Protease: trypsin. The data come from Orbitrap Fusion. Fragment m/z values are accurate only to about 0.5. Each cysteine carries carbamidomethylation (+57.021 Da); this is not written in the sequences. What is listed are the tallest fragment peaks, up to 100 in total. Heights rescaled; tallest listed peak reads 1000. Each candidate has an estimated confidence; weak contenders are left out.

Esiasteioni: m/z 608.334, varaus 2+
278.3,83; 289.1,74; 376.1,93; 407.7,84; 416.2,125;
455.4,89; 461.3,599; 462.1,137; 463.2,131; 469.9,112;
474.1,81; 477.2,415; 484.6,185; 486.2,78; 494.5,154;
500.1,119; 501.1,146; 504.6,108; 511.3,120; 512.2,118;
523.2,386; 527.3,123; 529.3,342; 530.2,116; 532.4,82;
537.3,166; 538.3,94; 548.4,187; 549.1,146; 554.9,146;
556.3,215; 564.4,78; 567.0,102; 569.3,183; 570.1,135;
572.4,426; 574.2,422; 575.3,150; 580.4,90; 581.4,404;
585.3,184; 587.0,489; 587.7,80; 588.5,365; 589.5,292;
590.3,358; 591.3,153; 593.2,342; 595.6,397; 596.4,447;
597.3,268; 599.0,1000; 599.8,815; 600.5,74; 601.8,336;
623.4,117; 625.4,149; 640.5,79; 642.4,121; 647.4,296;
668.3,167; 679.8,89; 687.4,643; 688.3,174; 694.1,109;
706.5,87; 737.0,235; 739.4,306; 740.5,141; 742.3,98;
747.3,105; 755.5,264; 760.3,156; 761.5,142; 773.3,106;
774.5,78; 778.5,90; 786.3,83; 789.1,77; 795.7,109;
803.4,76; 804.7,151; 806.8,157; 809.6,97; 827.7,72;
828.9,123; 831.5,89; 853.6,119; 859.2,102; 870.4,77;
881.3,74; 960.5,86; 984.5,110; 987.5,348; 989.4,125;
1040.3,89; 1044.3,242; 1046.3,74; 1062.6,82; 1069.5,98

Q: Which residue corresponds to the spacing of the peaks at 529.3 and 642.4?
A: The gap comes to 113.1. The residue that fits is leucine or isoleucine (L/I), residue mass 113.1.

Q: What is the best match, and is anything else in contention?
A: {"LDSNVLIDAQK": "high, 99%"}

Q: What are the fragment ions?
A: 461.3 [y4+], 494.5 [y9++], 511.3 [b5-H2O+], 529.3 [b5+], 530.2 [b5+ M+1], 574.2 [y5+], 575.3 [y5+ M+1], 599.0 [p-H2O++], 625.4 [b6-NH3+], 642.4 [b6+], 687.4 [y6+], 688.3 [y6+ M+1], 755.5 [b7+], 786.3 [y7+], 870.4 [b8+], 987.5 [y9+], 1069.5 [b10+]

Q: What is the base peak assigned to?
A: The identity of the m/z 599.0 peak is p-H2O++: the whole peptide after loss of water.

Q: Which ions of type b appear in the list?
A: b5, b6, b7, b8 and b10.

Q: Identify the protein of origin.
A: Cytochrome P450 (KP509_13G049000, A0A8T2TFF8), residues 538 to 548.

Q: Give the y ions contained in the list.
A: y4, y5, y6, y7 and y9.